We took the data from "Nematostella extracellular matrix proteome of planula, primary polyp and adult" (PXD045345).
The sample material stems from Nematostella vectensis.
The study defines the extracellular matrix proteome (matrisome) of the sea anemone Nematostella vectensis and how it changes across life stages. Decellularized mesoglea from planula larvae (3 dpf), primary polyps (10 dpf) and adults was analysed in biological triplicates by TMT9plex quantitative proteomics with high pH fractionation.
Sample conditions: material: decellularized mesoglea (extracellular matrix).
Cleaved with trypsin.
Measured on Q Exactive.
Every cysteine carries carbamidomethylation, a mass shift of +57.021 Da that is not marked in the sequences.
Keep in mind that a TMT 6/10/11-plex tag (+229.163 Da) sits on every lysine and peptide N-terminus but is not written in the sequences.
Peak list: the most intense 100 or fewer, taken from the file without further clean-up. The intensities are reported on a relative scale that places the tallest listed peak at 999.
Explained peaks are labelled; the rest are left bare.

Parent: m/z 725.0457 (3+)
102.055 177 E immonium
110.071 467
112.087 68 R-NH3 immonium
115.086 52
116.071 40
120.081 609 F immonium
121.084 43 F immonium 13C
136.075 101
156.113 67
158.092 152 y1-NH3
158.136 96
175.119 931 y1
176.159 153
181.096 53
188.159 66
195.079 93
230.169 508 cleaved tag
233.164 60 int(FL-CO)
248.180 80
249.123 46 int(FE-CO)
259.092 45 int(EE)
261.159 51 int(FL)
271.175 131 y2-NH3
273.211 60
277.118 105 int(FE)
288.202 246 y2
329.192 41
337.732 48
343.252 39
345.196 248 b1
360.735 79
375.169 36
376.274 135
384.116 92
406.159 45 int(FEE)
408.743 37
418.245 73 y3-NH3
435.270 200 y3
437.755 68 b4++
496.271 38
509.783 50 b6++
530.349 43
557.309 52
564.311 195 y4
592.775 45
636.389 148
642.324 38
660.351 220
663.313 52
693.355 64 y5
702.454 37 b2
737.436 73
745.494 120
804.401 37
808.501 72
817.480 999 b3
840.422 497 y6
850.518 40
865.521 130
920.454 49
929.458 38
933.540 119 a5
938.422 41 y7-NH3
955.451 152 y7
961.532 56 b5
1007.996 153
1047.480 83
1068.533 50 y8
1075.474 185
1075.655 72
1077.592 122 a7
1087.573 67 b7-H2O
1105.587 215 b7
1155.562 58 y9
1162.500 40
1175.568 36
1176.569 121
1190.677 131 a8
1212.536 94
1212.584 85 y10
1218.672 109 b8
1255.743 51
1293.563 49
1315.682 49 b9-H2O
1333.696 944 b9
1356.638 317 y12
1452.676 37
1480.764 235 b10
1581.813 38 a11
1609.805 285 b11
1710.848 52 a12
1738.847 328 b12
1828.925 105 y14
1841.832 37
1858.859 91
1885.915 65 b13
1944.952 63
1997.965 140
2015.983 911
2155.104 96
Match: DKDGSGSLDFEEFLR
Match confidence: confident
Other possibilities: none
Mods: only the fixed ones
Precursor error: +2.2 ppm
Matched intensity: 64%
Precursor neutral mass: 2172.115 Da
Stretches of unproven order: none